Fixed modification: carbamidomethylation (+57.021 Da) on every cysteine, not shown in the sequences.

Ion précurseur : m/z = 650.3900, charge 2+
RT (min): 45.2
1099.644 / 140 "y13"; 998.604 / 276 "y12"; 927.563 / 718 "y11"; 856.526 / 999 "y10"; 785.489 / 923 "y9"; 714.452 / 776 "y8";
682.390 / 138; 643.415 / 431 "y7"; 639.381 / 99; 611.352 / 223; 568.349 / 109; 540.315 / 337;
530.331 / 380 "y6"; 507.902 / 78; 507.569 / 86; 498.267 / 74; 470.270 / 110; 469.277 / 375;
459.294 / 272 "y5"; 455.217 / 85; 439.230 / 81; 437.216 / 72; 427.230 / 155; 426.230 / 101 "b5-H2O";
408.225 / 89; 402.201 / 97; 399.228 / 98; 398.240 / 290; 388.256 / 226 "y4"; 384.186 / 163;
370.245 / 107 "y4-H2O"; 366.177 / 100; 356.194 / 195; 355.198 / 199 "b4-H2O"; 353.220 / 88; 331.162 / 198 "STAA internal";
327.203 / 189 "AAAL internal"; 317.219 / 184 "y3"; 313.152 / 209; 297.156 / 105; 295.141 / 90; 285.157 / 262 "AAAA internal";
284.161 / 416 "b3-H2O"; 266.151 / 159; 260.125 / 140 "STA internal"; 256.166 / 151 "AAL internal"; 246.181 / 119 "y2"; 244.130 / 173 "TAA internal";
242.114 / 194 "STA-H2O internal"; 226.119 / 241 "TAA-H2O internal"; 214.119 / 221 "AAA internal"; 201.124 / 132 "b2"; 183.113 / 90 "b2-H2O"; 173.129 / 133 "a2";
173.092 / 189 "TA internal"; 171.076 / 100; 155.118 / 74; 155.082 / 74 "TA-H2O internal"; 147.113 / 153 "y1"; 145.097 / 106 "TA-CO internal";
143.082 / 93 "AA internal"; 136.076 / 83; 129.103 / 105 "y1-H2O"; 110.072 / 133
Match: LSTAAAAALAAAAVK, highly likely, 90%
Modified residues: none
Calculated monoisotopic mass: 1298.7558 Da
Matched intensity: 69%
Bond coverage: 13 of 14
Residues the ladder does not order: L1-S2

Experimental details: Origin (species): Homo sapiens. Dissociation method: HCD.